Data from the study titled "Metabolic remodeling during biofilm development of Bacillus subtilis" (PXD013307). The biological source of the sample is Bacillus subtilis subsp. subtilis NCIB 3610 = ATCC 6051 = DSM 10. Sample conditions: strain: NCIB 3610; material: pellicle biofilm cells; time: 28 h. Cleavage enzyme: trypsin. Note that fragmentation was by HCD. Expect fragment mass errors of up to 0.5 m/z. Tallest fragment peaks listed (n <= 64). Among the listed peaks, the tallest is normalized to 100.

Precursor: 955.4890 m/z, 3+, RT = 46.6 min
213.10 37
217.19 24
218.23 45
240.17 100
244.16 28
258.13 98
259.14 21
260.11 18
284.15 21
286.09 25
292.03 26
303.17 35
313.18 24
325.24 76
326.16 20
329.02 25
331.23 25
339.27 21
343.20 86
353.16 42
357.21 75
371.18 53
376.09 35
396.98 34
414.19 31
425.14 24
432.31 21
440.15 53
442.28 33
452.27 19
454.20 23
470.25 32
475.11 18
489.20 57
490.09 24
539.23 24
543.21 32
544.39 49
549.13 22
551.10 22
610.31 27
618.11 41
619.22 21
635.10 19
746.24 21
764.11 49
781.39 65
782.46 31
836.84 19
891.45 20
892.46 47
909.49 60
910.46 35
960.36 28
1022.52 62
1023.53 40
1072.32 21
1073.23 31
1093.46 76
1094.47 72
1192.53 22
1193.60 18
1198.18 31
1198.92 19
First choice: IGSLVSQC[+57.0215]MKEPVQDVAIQYEGTIAK (confidence 99%)
Mods: carbamidomethylation on C8; Molecular formula: C124H206N32O41S2; Backbone bonds with an ion: 13 of 25; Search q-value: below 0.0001; Organism: Bacillus subtilis; Precursor neutral mass: 2863.445 Da
Identified fragments:
- 218.23: y(2) +AK
- 331.23: y(3) +I
- 432.31: y(4) +T
- 489.20: y(5) +G
- 618.11: y(6) +E
- 781.39: y(7) +Y
- 909.49: y(8) +Q
- 1022.52: y(9) +I
- 1093.46: y(10) +A
- 1192.53: y(11) +V
- 1198.18: y(21)^2+
- 258.13: b(3) +IGS
- 371.18: b(4) +L
- 470.25: b(5) +V
- 836.84: b(15)^2+
- 313.18: y(3)-H2O
- 891.45: y(8)-H2O
- 452.27: b(5)-H2O
- 539.23: b(6)-H2O
- 490.09: y(5) iso1
- 619.22: y(6) iso1
- 782.46: y(7) iso1
- 910.46: y(8) iso1
- 1023.53: y(9) iso1
- 1193.60: y(11) iso1